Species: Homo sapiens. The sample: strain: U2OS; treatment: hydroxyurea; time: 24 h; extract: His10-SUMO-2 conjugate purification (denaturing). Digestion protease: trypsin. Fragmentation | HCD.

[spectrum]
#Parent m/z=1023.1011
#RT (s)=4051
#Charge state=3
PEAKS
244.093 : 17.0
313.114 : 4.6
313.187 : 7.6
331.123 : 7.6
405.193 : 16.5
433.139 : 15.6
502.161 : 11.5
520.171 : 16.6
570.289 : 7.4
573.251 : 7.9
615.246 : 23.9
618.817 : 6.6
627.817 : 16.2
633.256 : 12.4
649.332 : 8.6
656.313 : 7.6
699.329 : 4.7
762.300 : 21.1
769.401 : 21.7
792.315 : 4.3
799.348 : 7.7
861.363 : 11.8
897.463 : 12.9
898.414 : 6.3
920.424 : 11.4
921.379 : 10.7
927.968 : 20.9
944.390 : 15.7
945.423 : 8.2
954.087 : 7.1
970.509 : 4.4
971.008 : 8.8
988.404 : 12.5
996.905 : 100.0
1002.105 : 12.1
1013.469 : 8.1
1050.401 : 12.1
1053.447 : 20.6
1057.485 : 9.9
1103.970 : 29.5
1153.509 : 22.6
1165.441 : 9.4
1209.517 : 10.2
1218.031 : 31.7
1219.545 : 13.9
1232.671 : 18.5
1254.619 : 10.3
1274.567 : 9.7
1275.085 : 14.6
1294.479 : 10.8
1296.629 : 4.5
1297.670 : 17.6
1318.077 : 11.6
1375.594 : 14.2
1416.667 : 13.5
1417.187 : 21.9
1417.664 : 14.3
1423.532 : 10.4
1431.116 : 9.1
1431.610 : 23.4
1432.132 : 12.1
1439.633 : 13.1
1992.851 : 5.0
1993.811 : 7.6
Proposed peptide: [Acetyl]-M[Oxidation]QDSLEVTLPSKQEEEDEEEEEEEK - very high
Modifications: acetylation on the N-terminus and oxidation on M1
Mass error: -1.8 ppm
Intensity explained: 64%
Backbone bonds with an ion: 16 of 24
From protein: Transcription cofactor vestigial-like protein 3 (VGLL3, A8MV65)
Protein positions: 51-75
Explained peaks: y3 (405.193) | y6 (792.315) | y7 (921.379) | y8 (1050.401) | y9 (1165.441) | y10 (1294.479) | y11 (1423.532) | y16++ (996.905) | y17++ (1053.447) | y18++ (1103.970) | y19++ (1153.509) | y20++ (1218.031) | y21++ (1274.567) | y22++ (1318.077) | y23++ (1375.594) | y24++ (1439.633) | b3 (433.139) | b4 (520.171) | b5 (633.256) | b6 (762.300) | b7 (861.363) | y16-NH3++ (988.404) | y20-NH3++ (1209.517) | y24-NH3++ (1431.116) | b4-H2O (502.161) | b5-H2O (615.246) | b8-CH4SO (898.414) | b8-H2O (944.390) | b9-H2O (1057.485) | int(QD) (244.093) | int(QDS-H2O) (313.114) | int(PSK) (313.187) | int(QDS) (331.123) | int(PSKQE) (570.289) | int(PSKQEE) (699.329) | y24-NH3++ iso1 (1431.610)